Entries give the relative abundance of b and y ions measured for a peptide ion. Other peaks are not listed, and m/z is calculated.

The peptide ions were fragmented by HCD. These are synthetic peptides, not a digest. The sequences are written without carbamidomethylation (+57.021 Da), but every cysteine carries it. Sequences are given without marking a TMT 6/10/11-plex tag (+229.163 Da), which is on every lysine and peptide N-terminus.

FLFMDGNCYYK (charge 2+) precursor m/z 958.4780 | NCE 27
[376.276, 52] y_1, [377.239, 60] b_1, [490.323, 62] b_2
[539.339, 26] y_2, [637.391, 42] b_3, [640.286, 1] y_8^2
[702.402, 11] y_3, [768.432, 20] b_4, [770.362, 2] y_10^2
[862.433, 9] y_4, [883.459, 100] b_5, [940.480, 4] b_6
[976.476, 4] y_5, [1033.497, 74] y_6, [1054.523, 6] b_7
[1148.524, 14] y_7, [1214.554, 4] b_8, [1279.565, 14] y_8
[1426.633, 13] y_9, [1539.717, 7] y_10, [1540.680, 8] b_10

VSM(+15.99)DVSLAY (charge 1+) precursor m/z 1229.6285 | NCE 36
[253.118, 4] y_2, [329.239, 100] b_1, [416.271, 65] b_2
[563.306, 8] b_3, [678.333, 62] b_4, [777.401, 19] b_5
[864.433, 31] b_6, [977.518, 8] b_7, [1048.555, 8] b_8

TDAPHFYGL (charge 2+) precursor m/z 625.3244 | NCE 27
[189.123, 1] y_2, [352.187, 6] y_3, [376.200, 100] b_5^2
[446.245, 10] b_2, [449.735, 95] b_6^2, [499.255, 6] y_4
[517.282, 23] b_3, [531.266, 54] b_7^2, [559.777, 34] b_8^2
[614.335, 7] b_4, [636.314, 2] y_5, [733.367, 2] y_6
[751.394, 19] b_5, [804.404, 2] y_7, [898.462, 5] b_6

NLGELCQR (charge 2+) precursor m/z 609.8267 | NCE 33
[175.119, 42] y_1, [303.178, 10] y_2, [344.213, 49] b_1
[457.297, 26] b_2, [463.208, 5] y_3, [514.319, 17] b_3
[576.292, 44] y_4, [643.361, 100] b_4, [705.335, 6] y_5
[756.445, 57] b_5, [762.356, 46] y_6, [875.440, 36] y_7
[916.476, 33] b_6, [1044.535, 21] b_7

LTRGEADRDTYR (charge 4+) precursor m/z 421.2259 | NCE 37
[175.119, 100] y_1, [300.705, 8] b_3^2, [338.182, 26] y_2
[343.254, 35] b_1, [355.683, 40] y_5^2, [376.882, 5] b_8^3
[393.737, 47] b_5^2, [413.196, 8] y_6^2, [415.225, 17] b_9^3
[429.256, 10] b_6^2, [439.230, 59] y_3, [444.302, 19] b_2
[447.216, 11] y_11^3, [448.715, 34] y_7^2, [448.907, 6] b_10^3
[486.769, 58] b_7^2, [513.236, 7] y_8^2, [541.747, 44] y_9^2
[554.257, 40] y_4

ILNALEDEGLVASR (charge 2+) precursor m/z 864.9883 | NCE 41
[175.119, 52] y_1, [262.151, 11] y_2, [333.188, 15] y_3
[343.254, 100] b_1, [432.257, 11] y_4, [456.338, 35] b_2
[545.341, 5] y_5, [570.381, 46] b_3, [602.362, 43] y_6
[641.418, 44] b_4, [731.405, 73] y_7, [754.502, 21] b_5
[846.432, 15] y_8, [883.545, 11] b_6, [975.474, 7] y_9
[998.572, 14] b_7, [1088.558, 6] y_10, [1127.615, 4] b_8
[1159.595, 6] y_11, [1184.636, 14] b_9, [1273.638, 7] y_12
[1297.720, 3] b_10, [1386.722, 8] y_13

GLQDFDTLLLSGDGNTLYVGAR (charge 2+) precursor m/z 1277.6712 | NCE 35
[175.119, 16] y_1, [246.156, 2] y_2, [287.192, 17] b_1
[303.178, 10] y_3, [400.276, 23] b_2, [402.246, 8] y_4
[528.334, 22] b_3, [565.309, 10] y_5, [643.361, 83] b_4
[678.393, 5] y_6, [779.441, 4] y_7, [790.430, 12] b_5
[893.484, 2] y_8, [905.457, 70] b_6, [950.505, 100] y_9
[1006.504, 26] b_7, [1065.532, 4] y_10, [1119.588, 39] b_8
[1122.554, 21] y_11, [1209.586, 37] y_12, [1232.672, 45] b_9
[1322.670, 31] y_13, [1345.756, 27] b_10, [1432.788, 8] b_11
[1435.754, 28] y_14, [1489.810, 3] b_12, [1548.838, 11] y_15
[1604.837, 17] b_13, [1649.886, 34] y_16, [1764.913, 11] y_17
[1911.981, 20] y_18

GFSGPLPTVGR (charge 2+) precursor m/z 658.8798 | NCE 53
[175.119, 38] y_1, [232.140, 13] y_2, [287.192, 37] b_1
[331.209, 8] y_3, [432.257, 6] y_4, [434.260, 25] b_2
[521.292, 30] b_3, [529.309, 11] y_5, [578.314, 100] b_4
[675.366, 9] b_5, [788.450, 10] b_6

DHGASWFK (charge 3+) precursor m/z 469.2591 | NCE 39
[241.632, 97] b_2^2, [262.176, 2] y_2^2, [270.142, 100] b_3^2
[305.661, 29] b_4^2, [345.197, 26] b_1, [349.177, 17] b_5^2
[376.276, 78] y_1, [482.256, 15] b_2, [523.344, 92] y_2
[539.278, 23] b_3, [610.315, 17] b_4, [697.347, 12] b_5
[709.423, 10] y_3, [796.456, 8] y_4, [867.493, 1] y_5

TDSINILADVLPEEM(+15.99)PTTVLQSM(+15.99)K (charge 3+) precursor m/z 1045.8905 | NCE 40
[331.218, 4] b_1, [376.276, 19] y_1, [446.245, 18] b_2
[523.311, 3] y_2, [533.277, 21] b_3, [610.343, 10] y_3
[646.361, 22] b_4, [738.402, 7] y_4, [760.404, 100] b_5
[851.486, 10] y_5, [873.488, 62] b_6, [950.554, 4] y_6
[986.572, 19] b_7, [1051.602, 3] y_7, [1057.609, 9] b_8
[1172.636, 53] b_9, [1249.702, 8] y_9, [1271.704, 12] b_10
[1384.788, 7] b_11